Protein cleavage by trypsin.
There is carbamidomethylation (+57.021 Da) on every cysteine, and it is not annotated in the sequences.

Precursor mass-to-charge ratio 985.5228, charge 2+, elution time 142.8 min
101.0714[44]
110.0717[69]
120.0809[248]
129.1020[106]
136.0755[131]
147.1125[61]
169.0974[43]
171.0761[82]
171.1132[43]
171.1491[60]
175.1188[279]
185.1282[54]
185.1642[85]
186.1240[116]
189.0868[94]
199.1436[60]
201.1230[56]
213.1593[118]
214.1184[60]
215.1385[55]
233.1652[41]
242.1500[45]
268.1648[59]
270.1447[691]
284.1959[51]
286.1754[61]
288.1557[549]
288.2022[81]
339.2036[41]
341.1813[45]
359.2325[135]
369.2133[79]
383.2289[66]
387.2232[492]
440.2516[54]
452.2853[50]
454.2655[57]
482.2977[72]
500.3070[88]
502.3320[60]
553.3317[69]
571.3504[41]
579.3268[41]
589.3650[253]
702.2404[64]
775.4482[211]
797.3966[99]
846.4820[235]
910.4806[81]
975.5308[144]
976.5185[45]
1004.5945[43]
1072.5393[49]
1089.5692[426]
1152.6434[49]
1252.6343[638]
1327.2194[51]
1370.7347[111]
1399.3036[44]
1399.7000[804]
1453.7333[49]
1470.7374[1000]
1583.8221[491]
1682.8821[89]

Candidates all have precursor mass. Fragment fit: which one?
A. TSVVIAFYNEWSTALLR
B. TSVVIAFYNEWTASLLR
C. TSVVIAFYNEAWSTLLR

The answer is C.

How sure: 0.99
Peak assignments:
  1470.7374 y12
  1399.7000 y11
  270.1447 b3-H2O
  1252.6343 y10
  288.1557 b3
  387.2232 b4
  1583.8221 y13
  1089.5692 y9
  175.1188 y1
  589.3650 y5
  120.0809 immonium F
  846.4820 y7
  775.4482 y6
  975.5308 y8
  136.0755 immonium Y
  213.1593 internal-VI
  189.0868 b2
  1682.8821 y14
  500.3070 b5
  185.1642 internal-VI-CO
  171.0761 b2-H2O
  288.2022 y2
  369.2133 b4-H2O
  482.2977 b5-H2O
  553.3317 b6-H2O
  286.1754 internal-SVV
  171.1491 internal-VV-CO
  199.1436 internal-VV
  502.3320 y4
  268.1648 internal-SVV-H2O
  215.1385 internal-TL
  185.1282 internal-IA
  284.1959 internal-VIA
  1072.5393 y9-NH3
  976.5185 parent-H2O++
  571.3504 b6